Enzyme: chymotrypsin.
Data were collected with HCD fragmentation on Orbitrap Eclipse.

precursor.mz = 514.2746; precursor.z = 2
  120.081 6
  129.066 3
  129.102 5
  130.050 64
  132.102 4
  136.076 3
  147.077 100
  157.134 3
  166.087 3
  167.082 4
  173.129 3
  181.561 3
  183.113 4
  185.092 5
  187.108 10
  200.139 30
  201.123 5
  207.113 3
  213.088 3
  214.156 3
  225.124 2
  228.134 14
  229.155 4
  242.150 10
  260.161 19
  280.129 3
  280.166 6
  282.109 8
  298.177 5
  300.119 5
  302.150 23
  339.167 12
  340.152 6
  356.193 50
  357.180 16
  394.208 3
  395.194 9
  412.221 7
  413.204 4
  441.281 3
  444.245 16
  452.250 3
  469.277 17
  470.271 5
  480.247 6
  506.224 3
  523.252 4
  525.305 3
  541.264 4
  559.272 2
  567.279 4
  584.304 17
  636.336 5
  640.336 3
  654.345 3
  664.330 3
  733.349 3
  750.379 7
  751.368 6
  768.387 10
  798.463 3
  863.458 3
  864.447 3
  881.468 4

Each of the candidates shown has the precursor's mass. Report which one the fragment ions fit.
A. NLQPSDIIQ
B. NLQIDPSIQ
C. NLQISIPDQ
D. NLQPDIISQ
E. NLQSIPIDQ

It is B, NLQIDPSIQ.

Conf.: very strong
Peak labels:
147.08 → y1
260.16 → y2
444.25 → y4
559.27 → y5
228.13 → b2
356.19 → b3
469.28 → b4
584.30 → b5
768.39 → b7
881.47 → b8
129.07 → y1-H2O
130.05 → y1-NH3
242.15 → y2-H2O
541.26 → y5-H2O
654.35 → y6-H2O
339.17 → b3-NH3
452.25 → b4-NH3
567.28 → b5-NH3
664.33 → b6-NH3
750.38 → b7-H2O
751.37 → b7-NH3
863.46 → b8-H2O
864.45 → b8-NH3
200.14 → a2
441.28 → a4
167.08 → int(PS-H2O)
173.13 → int(SI-CO)
183.11 → int(SI-H2O)
185.09 → int(PS)
201.12 → int(SI)
213.09 → int(DP)
280.17 → int(PSI-H2O)
282.11 → int(DPS-H2O)
298.18 → int(PSI)
300.12 → int(DPS)
357.18 → int(QID)
413.20 → int(IDPS)